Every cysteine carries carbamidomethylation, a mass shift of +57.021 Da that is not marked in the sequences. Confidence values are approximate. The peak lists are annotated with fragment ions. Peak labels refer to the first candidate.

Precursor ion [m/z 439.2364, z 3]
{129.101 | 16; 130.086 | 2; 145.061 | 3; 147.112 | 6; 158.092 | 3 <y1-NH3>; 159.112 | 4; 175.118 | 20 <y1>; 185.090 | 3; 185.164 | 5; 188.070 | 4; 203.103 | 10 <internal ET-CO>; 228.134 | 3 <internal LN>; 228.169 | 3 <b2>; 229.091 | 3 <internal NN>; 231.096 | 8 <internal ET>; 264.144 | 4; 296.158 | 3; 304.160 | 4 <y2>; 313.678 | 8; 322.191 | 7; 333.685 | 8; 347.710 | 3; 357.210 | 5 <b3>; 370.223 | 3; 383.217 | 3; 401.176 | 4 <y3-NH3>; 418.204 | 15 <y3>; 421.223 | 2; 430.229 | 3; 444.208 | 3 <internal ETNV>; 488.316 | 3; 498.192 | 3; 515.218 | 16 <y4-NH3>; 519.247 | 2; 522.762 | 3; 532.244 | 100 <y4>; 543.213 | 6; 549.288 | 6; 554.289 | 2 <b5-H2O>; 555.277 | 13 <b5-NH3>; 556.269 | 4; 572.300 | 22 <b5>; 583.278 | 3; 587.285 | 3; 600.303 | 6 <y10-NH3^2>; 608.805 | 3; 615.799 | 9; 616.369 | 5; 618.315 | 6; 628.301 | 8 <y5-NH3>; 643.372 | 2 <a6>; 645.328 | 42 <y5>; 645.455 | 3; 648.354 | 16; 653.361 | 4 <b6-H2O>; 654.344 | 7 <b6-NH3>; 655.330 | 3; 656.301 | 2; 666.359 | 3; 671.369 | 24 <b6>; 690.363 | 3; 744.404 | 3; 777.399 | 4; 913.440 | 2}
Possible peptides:
#1 VKETNVLNNER: almost certain
Mods: none; Molecular formula: C54H94N18O20; Calculated mass: 1314.6892 Da; Error: -1.4 ppm; Explained intensity: 64%; Bond coverage: 8 of 10; Source protein: RNA-directed RNA polymerase (rrf-1, G5ECM1); Taxon: Caenorhabditis elegans; Observed mass: 1314.687 Da; Residues the ladder does not order: V1-K2, T4-N5

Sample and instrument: Organism: Caenorhabditis elegans. Conditions of this sample: material: embryos; treatment: heat stress (26 °C); extract: GFP-Trap immunoprecipitation. Proteins were digested with trypsin. Fragmentation was carried out by HCD, with Orbitrap Exploris 480 as the instrument.